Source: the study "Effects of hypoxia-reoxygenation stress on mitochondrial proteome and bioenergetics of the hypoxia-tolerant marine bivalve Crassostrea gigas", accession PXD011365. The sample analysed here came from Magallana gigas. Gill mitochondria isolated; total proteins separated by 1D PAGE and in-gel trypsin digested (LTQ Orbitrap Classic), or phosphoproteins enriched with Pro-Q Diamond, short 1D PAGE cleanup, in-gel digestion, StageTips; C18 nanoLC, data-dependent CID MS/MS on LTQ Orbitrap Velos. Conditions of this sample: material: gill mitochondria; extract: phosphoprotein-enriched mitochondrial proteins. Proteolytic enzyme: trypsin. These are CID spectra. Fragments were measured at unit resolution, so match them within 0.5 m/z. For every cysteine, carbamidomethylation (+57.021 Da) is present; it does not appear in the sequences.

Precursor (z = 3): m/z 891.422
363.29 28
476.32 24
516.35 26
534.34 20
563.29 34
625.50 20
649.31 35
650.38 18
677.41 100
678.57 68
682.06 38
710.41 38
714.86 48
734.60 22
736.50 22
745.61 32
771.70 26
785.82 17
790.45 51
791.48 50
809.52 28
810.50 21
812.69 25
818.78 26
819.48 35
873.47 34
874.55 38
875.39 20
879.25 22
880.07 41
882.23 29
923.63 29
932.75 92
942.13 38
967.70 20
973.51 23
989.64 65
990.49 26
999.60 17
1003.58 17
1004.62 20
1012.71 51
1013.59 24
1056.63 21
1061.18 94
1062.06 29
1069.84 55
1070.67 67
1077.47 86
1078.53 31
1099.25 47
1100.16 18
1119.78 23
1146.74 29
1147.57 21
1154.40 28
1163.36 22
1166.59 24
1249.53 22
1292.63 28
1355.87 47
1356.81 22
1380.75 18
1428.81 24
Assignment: AEFSVDCPM(ox)LTLSQWTINSLTDK, 0.99
Modifications: oxidation on M9; Molecular formula: C116H182N28O40S2; Intensity explained: 49%; Bond coverage: 14 of 22; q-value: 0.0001; Precursor neutral mass: 2671.244 Da; Stretches of unproven order: A1-F3, P8-L10, T11-L12, W15-T16, T21-K23
Assignments:
363.29 28 y3+
476.32 24 y4+
516.35 26 b5-H2O+
534.34 20 b5+
563.29 34 y5+
625.50 20 b11-H2O++
649.31 35 b6+
650.38 18 b6+ isotope
677.41 100 y6+
678.57 68 unassigned
682.06 38 b12-H2O++
710.41 38 unassigned
714.86 48 unassigned
734.60 22 b13++
736.50 22 unassigned
745.61 32 unassigned
771.70 26 unassigned
785.82 17 unassigned
790.45 51 y7+
791.48 50 unassigned
809.52 28 unassigned
810.50 21 unassigned
812.69 25 unassigned
818.78 26 unassigned
819.48 35 unassigned
873.47 34 unassigned
874.55 38 unassigned
875.39 20 unassigned
879.25 22 unassigned
880.07 41 unassigned
882.23 29 unassigned
923.63 29 y16-H2O++
932.75 92 y16++
942.13 38 b16++
967.70 20 unassigned
973.51 23 unassigned
989.64 65 b17-H2O++
990.49 26 unassigned
999.60 17 unassigned
1003.58 17 y17-H2O++
1004.62 20 unassigned
1012.71 51 y17++
1013.59 24 unassigned
1056.63 21 unassigned
1061.18 94 unassigned
1062.06 29 unassigned
1069.84 55 y18++
1070.67 67 unassigned
1077.47 86 y9+
1078.53 31 y9+ isotope
1099.25 47 b19++
1100.16 18 unassigned
1119.78 23 y19++
1146.74 29 b20-H2O++
1147.57 21 unassigned
1154.40 28 unassigned
1163.36 22 y20++
1166.59 24 b10+
1249.53 22 b11-H2O+
1292.63 28 y11+
1355.87 47 unassigned
1356.81 22 unassigned
1380.75 18 b12+
1428.81 24 unassigned